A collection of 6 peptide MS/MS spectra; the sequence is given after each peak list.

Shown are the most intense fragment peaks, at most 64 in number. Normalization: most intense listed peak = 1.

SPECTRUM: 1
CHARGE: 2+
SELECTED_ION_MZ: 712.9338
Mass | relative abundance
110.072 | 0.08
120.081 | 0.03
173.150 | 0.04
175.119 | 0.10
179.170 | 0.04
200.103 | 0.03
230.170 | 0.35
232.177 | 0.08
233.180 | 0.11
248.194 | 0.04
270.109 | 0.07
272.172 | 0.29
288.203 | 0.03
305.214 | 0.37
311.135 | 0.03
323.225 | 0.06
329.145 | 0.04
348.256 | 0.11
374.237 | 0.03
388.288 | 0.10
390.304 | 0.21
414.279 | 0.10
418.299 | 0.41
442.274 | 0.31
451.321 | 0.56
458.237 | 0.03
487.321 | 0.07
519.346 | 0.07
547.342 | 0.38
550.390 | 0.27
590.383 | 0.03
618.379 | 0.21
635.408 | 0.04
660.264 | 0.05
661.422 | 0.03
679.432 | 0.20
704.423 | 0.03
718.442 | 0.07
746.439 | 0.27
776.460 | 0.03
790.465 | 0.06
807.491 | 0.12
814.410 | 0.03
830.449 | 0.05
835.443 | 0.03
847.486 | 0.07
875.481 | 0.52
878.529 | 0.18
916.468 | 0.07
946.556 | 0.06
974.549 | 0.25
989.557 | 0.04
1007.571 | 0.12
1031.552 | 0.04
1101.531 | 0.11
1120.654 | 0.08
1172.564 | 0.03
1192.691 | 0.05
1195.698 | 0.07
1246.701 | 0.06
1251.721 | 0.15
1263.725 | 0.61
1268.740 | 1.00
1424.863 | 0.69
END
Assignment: [TMTpro]-LEAQEVK[TMTpro], near certain, 99%
Theoretical neutral mass: 1423.8532 Da
Mass error: -0.1 ppm
Explained intensity: 54%
Bonds covered: 6 of 6
Peak identities: internal AQ 200.103, cleaved tag 305.214, internal EAQ-H2O 311.135, internal EAQ 329.145, a1 390.304, b1 418.299, y1 451.321, a2 519.346, b2 547.342, y2 550.390, a3 590.383, b3 618.379, y3-H2O 661.422, y3 679.432, prec-NH3 2+ 704.423, a4 718.442, b4 746.439, y4-NH3 790.465, y4 807.491, a5 847.486, b5 875.481, y5 878.529, a6 946.556, b6 974.549, y6-H2O 989.557, y6 1007.571, prec 1424.863

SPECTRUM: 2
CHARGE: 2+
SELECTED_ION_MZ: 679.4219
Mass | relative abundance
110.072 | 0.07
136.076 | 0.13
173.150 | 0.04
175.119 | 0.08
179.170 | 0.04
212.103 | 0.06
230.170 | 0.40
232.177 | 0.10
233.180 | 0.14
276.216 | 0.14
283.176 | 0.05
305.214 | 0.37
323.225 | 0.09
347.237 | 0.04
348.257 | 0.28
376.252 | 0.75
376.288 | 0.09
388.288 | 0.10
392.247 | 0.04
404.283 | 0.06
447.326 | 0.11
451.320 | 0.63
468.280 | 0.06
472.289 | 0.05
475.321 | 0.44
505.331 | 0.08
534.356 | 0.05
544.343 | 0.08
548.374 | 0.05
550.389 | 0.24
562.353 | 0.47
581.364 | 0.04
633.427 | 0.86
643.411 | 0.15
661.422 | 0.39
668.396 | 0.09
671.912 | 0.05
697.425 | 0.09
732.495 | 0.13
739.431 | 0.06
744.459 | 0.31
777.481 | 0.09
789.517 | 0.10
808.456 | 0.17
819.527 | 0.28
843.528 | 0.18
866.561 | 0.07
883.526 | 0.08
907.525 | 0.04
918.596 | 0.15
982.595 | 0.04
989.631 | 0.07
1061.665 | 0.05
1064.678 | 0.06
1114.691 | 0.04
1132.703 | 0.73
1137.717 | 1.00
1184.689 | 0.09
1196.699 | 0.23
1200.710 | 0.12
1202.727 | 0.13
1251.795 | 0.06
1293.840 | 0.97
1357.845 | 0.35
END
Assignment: [TMTpro]-AVSVM[Oxidation]VK[TMTpro], near certain, 99%
Theoretical neutral mass: 1356.8296 Da
Mass error: -0.3 ppm
Explained intensity: 53%
Bonds covered: 6 of 6
Peak identities: cleaved tag 305.214, a1 348.257, b1 376.252, a2 447.326, y1 451.320, b2 475.321, a3 534.356, b3-H2O 544.343, y2 550.389, b3 562.353, a4 633.427, b4-H2O 643.411, b4 661.422, y3 697.425, y4-CH4SO 732.495, b5-CH4SO 744.459, b5 808.456, y5-CH4SO 819.527, b6-CH4SO 843.528, y5 883.526, b6 907.525, y6-CH4SO 918.596, y6 982.595, prec 1357.845

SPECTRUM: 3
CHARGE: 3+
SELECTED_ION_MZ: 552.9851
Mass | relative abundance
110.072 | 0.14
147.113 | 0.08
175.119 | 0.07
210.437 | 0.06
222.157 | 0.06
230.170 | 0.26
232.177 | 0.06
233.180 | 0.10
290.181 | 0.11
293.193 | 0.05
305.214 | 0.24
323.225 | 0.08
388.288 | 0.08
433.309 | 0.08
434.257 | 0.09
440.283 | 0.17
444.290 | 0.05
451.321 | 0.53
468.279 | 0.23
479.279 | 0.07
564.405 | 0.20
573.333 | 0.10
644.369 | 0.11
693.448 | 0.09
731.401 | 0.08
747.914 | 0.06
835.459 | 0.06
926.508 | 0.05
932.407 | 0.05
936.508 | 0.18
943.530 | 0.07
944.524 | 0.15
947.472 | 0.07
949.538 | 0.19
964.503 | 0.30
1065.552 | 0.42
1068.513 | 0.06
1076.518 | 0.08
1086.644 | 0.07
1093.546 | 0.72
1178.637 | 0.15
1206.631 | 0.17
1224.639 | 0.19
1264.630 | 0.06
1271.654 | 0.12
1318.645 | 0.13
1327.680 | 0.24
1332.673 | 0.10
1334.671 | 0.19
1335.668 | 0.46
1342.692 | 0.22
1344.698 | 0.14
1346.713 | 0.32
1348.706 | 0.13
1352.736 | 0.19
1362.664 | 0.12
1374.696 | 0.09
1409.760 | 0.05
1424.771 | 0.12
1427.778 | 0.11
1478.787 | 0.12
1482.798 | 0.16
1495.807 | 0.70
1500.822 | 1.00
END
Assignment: [TMTpro]-REASSEELK[TMTpro], near certain, 99%
Theoretical neutral mass: 1655.9339 Da
Mass error: -0.3 ppm
Explained intensity: 33%
Bonds covered: 4 of 8
Peak identities: cleaved tag 305.214, y1-H2O 433.309, y1 451.321, y2 564.405, b2-NH3 573.333, b3-NH3 644.369, y3 693.448, b4-NH3 731.401, b5 835.459, a6 936.508, b6-NH3 947.472, b6 964.503, a7 1065.552, b7-NH3 1076.518, b7 1093.546, a8 1178.637, b8 1206.631

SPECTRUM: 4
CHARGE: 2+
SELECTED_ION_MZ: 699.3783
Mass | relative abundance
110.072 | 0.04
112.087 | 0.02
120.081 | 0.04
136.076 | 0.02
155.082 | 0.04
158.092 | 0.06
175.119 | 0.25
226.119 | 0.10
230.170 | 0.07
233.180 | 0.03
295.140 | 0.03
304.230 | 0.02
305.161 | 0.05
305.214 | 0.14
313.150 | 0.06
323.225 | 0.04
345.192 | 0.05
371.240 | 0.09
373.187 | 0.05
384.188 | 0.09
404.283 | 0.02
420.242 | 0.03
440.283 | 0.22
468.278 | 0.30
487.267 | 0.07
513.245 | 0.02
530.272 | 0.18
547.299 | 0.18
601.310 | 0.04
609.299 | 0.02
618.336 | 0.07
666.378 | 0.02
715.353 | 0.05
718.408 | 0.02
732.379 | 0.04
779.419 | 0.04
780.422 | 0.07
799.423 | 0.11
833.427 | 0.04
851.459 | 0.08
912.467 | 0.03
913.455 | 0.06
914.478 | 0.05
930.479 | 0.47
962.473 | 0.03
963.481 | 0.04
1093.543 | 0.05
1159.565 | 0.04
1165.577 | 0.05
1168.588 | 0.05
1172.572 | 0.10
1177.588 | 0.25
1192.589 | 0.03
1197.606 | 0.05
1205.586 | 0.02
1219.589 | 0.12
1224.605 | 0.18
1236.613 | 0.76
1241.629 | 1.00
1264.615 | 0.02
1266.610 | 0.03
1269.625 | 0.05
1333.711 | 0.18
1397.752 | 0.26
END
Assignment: [TMTpro]-YPTNAPGAFR, near certain, 99%
Theoretical neutral mass: 1396.7424 Da
Mass error: -0.2 ppm
Explained intensity: 44%
Bonds covered: 6 of 9
Peak identities: R-NH3 immonium 112.087, F immonium 120.081, Y immonium 136.076, y1-NH3 158.092, y1 175.119, internal APG 226.119, internal PTN-H2O 295.140, y2-NH3 305.161, cleaved tag 305.214, internal PTN 313.150, internal PGAF 373.187, internal PTNA 384.188, a1 440.283, b1 468.278, y5-NH3 530.272, y5 547.299, y6-NH3 601.310, y6 618.336, b3 666.378, y7-NH3 715.353, y7 732.379, b4 780.422, y8 833.427, b5 851.459, y9-H2O 912.467, y9-NH3 913.455, y9 930.479, prec 1397.752

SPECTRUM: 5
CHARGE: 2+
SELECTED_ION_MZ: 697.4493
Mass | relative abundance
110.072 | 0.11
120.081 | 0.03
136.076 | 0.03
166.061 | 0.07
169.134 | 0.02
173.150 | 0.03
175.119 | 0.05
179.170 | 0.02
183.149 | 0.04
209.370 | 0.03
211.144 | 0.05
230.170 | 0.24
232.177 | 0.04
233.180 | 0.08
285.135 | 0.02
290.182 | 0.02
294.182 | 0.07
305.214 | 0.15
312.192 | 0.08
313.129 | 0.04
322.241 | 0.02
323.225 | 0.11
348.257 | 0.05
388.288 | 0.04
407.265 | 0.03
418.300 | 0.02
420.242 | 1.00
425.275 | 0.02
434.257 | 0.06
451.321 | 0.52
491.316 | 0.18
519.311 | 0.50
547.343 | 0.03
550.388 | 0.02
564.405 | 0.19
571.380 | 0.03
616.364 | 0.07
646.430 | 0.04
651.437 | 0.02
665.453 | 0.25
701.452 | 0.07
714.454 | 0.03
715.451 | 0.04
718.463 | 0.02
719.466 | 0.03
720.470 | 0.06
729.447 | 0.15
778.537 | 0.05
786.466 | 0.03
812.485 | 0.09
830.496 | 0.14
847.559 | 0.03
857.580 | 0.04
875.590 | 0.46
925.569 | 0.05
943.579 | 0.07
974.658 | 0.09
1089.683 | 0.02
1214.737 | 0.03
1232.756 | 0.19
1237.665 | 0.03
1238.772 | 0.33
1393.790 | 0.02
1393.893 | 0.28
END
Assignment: [TMTpro]-DVPLTIK[TMTpro], near certain, 99%
Theoretical neutral mass: 1392.8837 Da
Mass error: +0.2 ppm
Explained intensity: 68%
Bonds covered: 6 of 6
Peak identities: internal PL-CO 183.149, internal PL 211.144, internal PLT-H2O 294.182, cleaved tag 305.214, internal PLT 312.192, b1 420.242, internal PLTI 425.275, y1 451.321, a2 491.316, b2 519.311, y2 564.405, b3 616.364, y3 665.453, a4 701.452, b4 729.447, y4 778.537, b5-H2O 812.485, b5 830.496, y5-H2O 857.580, y5 875.590, b6-H2O 925.569, b6 943.579, y6 974.658, prec 1393.893

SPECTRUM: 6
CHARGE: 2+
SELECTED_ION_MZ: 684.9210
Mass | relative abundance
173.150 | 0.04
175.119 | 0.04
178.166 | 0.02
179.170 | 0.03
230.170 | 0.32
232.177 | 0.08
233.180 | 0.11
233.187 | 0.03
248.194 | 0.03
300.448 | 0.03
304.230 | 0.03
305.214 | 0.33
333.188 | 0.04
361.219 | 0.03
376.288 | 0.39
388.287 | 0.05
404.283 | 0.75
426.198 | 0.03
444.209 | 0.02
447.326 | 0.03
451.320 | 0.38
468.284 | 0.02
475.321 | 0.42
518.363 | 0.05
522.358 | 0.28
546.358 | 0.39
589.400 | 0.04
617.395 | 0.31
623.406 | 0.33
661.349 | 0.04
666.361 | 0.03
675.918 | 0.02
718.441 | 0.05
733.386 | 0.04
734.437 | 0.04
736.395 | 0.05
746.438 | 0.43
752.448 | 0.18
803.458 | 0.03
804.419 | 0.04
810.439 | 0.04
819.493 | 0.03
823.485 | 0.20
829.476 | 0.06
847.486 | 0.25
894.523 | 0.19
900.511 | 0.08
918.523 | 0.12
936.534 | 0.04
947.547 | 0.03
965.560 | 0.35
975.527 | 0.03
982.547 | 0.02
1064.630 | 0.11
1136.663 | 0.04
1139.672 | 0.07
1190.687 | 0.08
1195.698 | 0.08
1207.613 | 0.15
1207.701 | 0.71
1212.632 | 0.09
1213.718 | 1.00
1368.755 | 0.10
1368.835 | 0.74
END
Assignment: [TMTpro]-VAAAETAK[TMTpro], near certain, 99%
Theoretical neutral mass: 1367.8270 Da
Mass error: +0.4 ppm
Explained intensity: 63%
Bonds covered: 7 of 7
Peak identities: cleaved tag 305.214, a1 376.288, b1 404.283, a2 447.326, y1 451.320, b2 475.321, a3 518.363, y2 522.358, b3 546.358, a4 589.400, b4 617.395, y3 623.406, prec-H2O 2+ 675.918, a5 718.441, y4-H2O 734.437, b5 746.438, y4 752.448, a6 819.493, y5 823.485, b6-H2O 829.476, b6 847.486, y6 894.523, b7-H2O 900.511, b7 918.523, y7-H2O 947.547, y7 965.560, prec 1368.835

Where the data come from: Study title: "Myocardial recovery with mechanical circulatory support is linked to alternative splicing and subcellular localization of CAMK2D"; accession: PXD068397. The sample was taken from Homo sapiens. The peptides result from digestion with trypsin. The mass spectrometer was Q Exactive HF-X. Fragment m/z values are singly charged equivalents where a charge could be assigned, and as recorded otherwise.